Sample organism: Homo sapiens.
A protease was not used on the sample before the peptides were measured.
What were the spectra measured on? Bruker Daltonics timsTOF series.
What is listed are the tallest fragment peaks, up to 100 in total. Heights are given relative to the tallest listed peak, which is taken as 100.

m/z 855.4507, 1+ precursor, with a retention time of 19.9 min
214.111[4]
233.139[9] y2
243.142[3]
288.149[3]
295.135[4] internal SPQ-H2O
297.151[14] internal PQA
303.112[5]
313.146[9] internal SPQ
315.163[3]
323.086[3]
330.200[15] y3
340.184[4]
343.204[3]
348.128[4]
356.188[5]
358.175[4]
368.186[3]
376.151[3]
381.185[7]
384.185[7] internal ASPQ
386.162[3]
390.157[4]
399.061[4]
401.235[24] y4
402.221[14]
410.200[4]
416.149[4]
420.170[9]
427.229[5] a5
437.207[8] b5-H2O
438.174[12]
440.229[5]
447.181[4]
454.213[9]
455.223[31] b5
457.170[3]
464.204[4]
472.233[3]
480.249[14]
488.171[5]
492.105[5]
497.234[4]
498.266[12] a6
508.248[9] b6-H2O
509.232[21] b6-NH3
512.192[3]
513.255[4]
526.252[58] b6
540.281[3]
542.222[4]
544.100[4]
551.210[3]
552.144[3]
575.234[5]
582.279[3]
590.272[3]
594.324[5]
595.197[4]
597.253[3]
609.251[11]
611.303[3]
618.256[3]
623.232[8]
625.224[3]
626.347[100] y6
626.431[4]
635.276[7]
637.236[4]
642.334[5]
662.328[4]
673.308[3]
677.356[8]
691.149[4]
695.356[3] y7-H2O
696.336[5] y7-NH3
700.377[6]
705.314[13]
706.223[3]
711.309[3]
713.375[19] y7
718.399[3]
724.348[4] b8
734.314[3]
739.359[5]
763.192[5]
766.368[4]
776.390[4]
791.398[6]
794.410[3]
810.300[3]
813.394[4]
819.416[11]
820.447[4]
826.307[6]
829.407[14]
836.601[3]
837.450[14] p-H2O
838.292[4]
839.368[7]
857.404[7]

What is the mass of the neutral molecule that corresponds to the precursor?
854.443 Da. Working: subtract the proton mass 1.00728 from the m/z, then multiply by 1.

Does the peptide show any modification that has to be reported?
No, there is none to report.

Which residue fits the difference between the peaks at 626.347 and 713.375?
The separation is 87.028, consistent with serine (S) at residue mass 87.032.

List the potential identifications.
#1 AASPQAPTL (fairly high)
#2 ASAPGAAPLT (very low)
More than one peptide fits the precursor and some of the fragments.

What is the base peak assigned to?
The peak at m/z 626.347 is the ion y6, which here means the last 6 residues (PQAPTL), charge 1+.

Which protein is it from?
Sterol regulatory element-binding protein 2 (SREBF2, Q12772), residues 104 to 112.